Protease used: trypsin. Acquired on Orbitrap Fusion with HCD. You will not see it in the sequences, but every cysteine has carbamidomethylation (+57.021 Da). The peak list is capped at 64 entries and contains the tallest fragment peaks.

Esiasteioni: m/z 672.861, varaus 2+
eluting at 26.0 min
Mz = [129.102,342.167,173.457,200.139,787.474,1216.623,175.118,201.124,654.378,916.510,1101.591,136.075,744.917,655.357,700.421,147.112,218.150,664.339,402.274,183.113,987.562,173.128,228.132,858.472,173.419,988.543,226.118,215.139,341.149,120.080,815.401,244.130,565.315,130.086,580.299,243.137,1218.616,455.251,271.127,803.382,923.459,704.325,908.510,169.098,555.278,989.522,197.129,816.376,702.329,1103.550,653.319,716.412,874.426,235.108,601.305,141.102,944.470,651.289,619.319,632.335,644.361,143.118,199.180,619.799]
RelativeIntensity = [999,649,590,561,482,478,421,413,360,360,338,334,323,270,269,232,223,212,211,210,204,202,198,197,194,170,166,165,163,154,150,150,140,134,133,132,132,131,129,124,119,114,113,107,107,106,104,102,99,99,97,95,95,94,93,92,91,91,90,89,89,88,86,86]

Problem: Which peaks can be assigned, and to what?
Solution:
175.118	y(1)
787.474	y(7)
916.510	y(8)
987.562	y(9)
1101.591	y(10)
1216.623	y(11)
244.130	b(2)
815.401	b(8)
226.118	b(2)-H2O
341.149	b(3)-NH3
664.339	precursor-NH3++

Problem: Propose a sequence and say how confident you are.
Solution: KN[+0.9840]NAESGIELLR
Match confidence: 98%
Could also be: -